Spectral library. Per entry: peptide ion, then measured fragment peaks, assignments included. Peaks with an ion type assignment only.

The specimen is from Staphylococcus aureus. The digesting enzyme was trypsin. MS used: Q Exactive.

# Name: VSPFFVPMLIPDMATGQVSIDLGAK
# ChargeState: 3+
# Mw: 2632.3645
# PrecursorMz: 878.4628
| ProductMz | Abundance (%) | ion |
| :--- | :--- | :--- |
| 120.081 | 10 | immonium F |
| 275.171 | 19 | y3 |
| 342.183 | 74 | int(PML) |
| 344.127 | 25 | int(PDM) |
| 388.254 | 32 | y4 |
| 392.196 | 50 | int(PFF) |
| 455.269 | 19 | int(PMLI) |
| 479.226 | 26 | int(SPFF) |
| 491.263 | 26 | int(PFFV) |
| 503.282 | 33 | y5 |
| 550.303 | 15 | a5 |
| 560.285 | 16 | b5-H2O |
| 578.296 | 65 | b5 |
| 659.356 | 16 | b6-H2O |
| 677.363 | 59 | b6 |
| 703.396 | 100 | y7 |
| 742.875 | 17 | y15-H2O^2+ |
| 802.461 | 77 | y8 |
| 905.454 | 16 | b8 |
| 913.500 | 21 | y9-NH3 |
| 987.547 | 74 | y10 |
| 1088.599 | 60 | y11 |
| 1131.625 | 26 | b10 |
| 1159.632 | 26 | y12 |
| 1502.752 | 98 | y15 |
How sure: 99%

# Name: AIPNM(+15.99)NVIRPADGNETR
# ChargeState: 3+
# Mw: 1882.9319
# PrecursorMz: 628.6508
| ProductMz | Abundance (%) | ion |
| :--- | :--- | :--- |
| 157.133 | 12 | a2 |
| 185.128 | 3 | b2 |
| 212.102 | 4 | int(PN) |
| 276.166 | 6 | y2 |
| 359.138 | 2 | int(PNM(+15.99)) |
| 430.199 | 2 | y8^2+ |
| 572.249 | 2 | int(PNM(+15.99)NV) |
| 576.271 | 12 | y5 |
| 662.836 | 1 | y12-NH3^2+ |
| 859.390 | 6 | y8 |
| 1015.484 | 3 | y9 |
| 1111.541 | 2 | y10-NH3 |
| 1128.572 | 10 | y10 |
| 1227.639 | 5 | y11 |
| 1341.681 | 9 | y12 |
| 1488.716 | 12 | y13 |
| 1538.763 | 13 | y14-CH4SO |
| 1585.745 | 3 | y14-NH3 |
| 1602.763 | 15 | y14 |
| 1635.816 | 51 | y15-CH4SO |
| 1682.790 | 6 | y15-NH3 |
| 1699.814 | 100 | y15 |
How sure: 99%